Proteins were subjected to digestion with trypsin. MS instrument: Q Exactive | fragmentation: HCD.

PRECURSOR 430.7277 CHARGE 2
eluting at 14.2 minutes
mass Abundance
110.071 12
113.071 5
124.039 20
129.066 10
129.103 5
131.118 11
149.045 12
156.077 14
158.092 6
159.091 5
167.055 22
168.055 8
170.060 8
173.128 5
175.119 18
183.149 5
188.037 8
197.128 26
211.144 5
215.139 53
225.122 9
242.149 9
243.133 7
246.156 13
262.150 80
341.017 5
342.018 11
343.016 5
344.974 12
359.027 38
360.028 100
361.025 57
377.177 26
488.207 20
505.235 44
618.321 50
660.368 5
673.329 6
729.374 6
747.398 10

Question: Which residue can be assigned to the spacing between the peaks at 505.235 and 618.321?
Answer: The gap equals 113.086 and corresponds to leucine or isoleucine (L/I), which has a residue mass of 113.084.

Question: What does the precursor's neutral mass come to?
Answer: 859.441 Da, the result of (m/z minus 1.00728) times 2.

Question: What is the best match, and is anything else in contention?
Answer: EILQDSR - 0.98

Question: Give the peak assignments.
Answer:
158.092	y1-NH3
175.119	y1
215.139	a2
225.122	b2-H2O
242.149	internal LQ
243.133	b2
262.150	y2
377.177	y3
488.207	y4-NH3
505.235	y4
618.321	y5

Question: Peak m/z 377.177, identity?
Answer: At m/z 377.177: y3, corresponding to the last 3 residues (DSR), charge 1+.

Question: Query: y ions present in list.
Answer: y1, y2, y3, y4 and y5.

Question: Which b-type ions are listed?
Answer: b2.